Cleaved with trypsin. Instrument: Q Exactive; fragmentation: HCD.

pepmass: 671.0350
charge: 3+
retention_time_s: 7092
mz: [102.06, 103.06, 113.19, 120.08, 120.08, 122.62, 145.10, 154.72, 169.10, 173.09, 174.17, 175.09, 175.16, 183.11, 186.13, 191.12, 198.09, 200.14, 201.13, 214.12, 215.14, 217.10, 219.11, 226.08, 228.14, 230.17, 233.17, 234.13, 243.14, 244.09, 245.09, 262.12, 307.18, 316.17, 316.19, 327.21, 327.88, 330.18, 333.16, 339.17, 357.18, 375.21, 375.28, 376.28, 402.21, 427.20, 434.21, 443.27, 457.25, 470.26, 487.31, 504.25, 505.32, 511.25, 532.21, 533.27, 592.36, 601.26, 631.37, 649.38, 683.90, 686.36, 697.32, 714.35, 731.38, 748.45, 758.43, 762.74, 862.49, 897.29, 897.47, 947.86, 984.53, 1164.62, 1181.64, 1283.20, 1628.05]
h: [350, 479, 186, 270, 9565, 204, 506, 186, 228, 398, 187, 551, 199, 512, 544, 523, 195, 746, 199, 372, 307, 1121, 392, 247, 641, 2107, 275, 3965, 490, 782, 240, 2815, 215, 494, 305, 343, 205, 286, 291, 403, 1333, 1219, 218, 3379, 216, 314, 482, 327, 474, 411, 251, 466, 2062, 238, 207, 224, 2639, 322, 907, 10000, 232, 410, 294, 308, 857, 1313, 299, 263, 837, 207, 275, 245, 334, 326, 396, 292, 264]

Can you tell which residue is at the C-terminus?
Lysine [K].

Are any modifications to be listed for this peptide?
Yes, a TMT 6/10/11-plex tag on K16.

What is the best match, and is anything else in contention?
NFLENLVTAFNVGSEK[TMT6plex] (high, 99%)

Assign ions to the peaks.
649.38 y4; 120.08 immonium F; 234.13 a2; 376.28 y1; 262.12 b2; 592.36 y3; 230.17 cleaved tag; 505.32 y2; 357.18 internal-LEN; 748.45 y5; 375.21 b3; 631.37 y4-H2O; 731.38 b6; 862.49 y6; 244.09 internal-EN; 200.14 internal-NL-CO; 228.14 internal-NL; 186.13 internal-NV-CO; 191.12 internal-AF-CO; 183.11 internal-VT-H2O; 145.10 internal-TA-CO; 243.14 internal-LE; 434.21 internal-TAFN; 504.25 b4; 470.26 internal-LENL; 339.17 internal-LEN-H2O; 173.09 internal-TA; 1181.64 y9; 219.11 internal-AF; 214.12 internal-NV; 102.06 immonium E; 327.21 internal-NLV; 984.53 b9-H2O; 1164.62 y9-NH3; 601.26 b5-NH3; 714.35 b6-NH3; 215.14 internal-LE-CO; 316.19 y4-H2O++; 333.16 internal-AFN; 487.31 y2-H2O; 226.08 internal-EN-H2O; 245.09 b2-NH3; 201.13 internal-VT

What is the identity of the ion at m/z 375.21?
Peak at m/z 375.21, assigned b3: the first 3 residues (NFL), charge 1+.

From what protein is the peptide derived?
Collagen alpha-1(XIV) chain (Col14a1, Q80X19, Mus musculus), residues 180 to 195.

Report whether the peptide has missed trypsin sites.
No missed sites.